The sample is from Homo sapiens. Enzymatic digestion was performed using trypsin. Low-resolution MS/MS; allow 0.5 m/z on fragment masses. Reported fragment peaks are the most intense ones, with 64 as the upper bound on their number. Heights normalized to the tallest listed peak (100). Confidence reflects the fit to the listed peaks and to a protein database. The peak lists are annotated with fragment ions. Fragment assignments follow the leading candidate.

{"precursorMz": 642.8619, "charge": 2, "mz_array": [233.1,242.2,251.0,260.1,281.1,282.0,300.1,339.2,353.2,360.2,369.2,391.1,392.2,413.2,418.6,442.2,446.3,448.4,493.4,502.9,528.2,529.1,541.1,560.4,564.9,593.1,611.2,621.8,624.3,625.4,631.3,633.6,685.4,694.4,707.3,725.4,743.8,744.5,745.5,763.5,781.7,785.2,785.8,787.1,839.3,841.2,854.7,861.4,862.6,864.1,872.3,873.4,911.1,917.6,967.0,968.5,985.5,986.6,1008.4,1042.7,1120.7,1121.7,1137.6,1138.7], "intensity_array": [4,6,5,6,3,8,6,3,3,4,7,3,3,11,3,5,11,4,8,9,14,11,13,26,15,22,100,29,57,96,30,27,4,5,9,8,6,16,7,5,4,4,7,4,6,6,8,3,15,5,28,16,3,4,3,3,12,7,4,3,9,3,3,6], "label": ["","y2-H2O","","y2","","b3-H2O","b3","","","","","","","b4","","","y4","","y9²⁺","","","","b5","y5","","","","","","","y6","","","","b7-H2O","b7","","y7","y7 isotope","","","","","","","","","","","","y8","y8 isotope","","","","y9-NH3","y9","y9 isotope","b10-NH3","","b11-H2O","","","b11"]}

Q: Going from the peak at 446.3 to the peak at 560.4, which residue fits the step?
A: The separation is 114.1, consistent with asparagine (N) at residue mass 114.0.

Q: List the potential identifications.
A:
#1 [+42.0106]-GSIIQLANGELK [85%]
#2 another sequence or form [15%]

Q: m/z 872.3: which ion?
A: m/z 872.3 is due to y8, that is, the last 8 residues (QLANGELK), charge 1+.

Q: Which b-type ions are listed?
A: b3, b4, b5, b7 and b11.

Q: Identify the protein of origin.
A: Ataxin-1 (ATXN1, P54253), residues 577 to 588.

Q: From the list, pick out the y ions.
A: y2, y4, y5, y6, y7, y8 and y9.